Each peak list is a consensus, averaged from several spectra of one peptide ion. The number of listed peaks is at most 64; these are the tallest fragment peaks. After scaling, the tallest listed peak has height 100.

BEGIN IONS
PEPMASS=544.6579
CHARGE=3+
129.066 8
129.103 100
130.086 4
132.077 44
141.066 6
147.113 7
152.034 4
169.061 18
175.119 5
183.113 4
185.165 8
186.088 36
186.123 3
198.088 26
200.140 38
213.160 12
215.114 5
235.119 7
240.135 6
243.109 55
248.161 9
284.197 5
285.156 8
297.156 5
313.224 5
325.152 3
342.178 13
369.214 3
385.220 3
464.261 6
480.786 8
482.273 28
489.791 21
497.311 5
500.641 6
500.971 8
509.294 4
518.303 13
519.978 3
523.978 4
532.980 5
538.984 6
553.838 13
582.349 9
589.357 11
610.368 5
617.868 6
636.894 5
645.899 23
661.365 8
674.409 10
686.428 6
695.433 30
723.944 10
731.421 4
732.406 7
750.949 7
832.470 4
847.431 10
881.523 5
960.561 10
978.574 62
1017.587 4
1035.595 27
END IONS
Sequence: [Carbamidomethyl]-GQVLAKPGTIKPHTK
Confidence: 0.99
Could also be: -
Modified residues: carbamidomethylation on the N-terminus | Formula: C73H126N22O20 | Residues whose order the peaks leave open: G1-Q2, G8-I10
Explained peaks:
y1	147.11
y2	248.16
y3	385.22
y4	482.27
y5	610.37
y8	881.52
y9	978.57
y9 2+	489.79
y10 2+	553.84
y11 2+	589.36
y12 2+	645.90
y13 2+	695.43
b2	243.11
b3	342.18
y1-H2O	129.10
y1-NH3	130.09
y4-H2O	464.26
y9-H2O	960.56
y9-H2O 2+	480.79
y12-H2O 2+	636.89
y13-H2O 2+	686.43
y14-NH3 2+	750.95
b3-NH3	325.15
a2	215.11
p-NH3 3+	538.98
int VL-CO	185.17
int AK	200.14
int VL	213.16
int PH	235.12
int VLA	284.20
int LAK	313.22
int PGTI	369.21
int PGTIK	497.31

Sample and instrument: Sample source (organism): Escherichia coli. Precursors were fragmented using HCD.